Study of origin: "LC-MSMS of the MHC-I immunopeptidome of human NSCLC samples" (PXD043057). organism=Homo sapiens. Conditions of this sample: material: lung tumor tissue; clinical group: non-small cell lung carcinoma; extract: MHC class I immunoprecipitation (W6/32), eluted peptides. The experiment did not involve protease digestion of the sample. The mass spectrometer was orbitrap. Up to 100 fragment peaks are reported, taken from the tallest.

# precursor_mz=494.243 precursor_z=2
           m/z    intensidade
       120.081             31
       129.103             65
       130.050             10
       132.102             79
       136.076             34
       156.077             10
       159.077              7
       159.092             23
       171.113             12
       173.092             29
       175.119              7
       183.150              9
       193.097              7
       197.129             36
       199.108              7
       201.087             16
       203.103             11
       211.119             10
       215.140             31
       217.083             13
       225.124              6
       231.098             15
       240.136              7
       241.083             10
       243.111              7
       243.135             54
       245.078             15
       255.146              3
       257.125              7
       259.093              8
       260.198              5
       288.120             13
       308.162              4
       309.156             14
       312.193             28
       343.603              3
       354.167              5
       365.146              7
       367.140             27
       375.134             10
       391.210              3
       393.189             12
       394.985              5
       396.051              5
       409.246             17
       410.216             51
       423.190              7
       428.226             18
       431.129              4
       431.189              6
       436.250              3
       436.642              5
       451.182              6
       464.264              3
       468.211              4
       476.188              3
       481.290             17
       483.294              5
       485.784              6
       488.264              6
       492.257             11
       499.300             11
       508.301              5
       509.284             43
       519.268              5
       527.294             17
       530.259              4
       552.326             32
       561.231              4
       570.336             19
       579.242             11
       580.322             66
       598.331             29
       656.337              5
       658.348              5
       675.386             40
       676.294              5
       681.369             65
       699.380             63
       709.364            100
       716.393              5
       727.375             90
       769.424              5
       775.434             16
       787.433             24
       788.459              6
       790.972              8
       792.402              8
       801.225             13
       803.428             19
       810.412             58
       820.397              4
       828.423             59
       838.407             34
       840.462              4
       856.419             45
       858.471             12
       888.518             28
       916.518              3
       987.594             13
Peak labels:
215.140 y2
312.193 y3
409.246 y4
231.098 b2
288.120 b3
451.182 b4
579.242 b5
676.294 b6
197.129 y2-H2O
561.231 b5-H2O
203.103 a2
423.190 a4
136.076 immonium Y
Suggested sequence: TEGYQPPPV
Confidence: highly likely, 90%
Mods: none | Monoisotopic mass: 986.4709 Da | Share of listed intensity explained: 12% | Residues whose order the peaks leave open: T1-E2, P8-V9